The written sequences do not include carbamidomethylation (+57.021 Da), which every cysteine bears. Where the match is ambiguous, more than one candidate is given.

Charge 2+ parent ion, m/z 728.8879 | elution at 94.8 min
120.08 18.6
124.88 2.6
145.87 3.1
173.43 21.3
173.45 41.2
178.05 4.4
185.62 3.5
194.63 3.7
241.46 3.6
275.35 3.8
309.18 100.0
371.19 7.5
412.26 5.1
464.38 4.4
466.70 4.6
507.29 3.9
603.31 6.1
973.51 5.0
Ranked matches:
- QELLEQIAEQQK: 90%
PTMs: none
Precursor error: +3.0 ppm
Backbone bonds with an ion: 3 of 11
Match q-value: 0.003
Protein's organism: Mus musculus
Fragment annotation: 603.31 y5; 973.51 y8; 371.19 b3

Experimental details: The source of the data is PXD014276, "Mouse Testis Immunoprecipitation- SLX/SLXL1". The sample under study is from Mus musculus. Experimental condition: material: testis lysate; treatment: SLX/SLXL1 antibody immunoprecipitation. The peptides come from proteins digested with trypsin. Method used for fragmentation: HCD.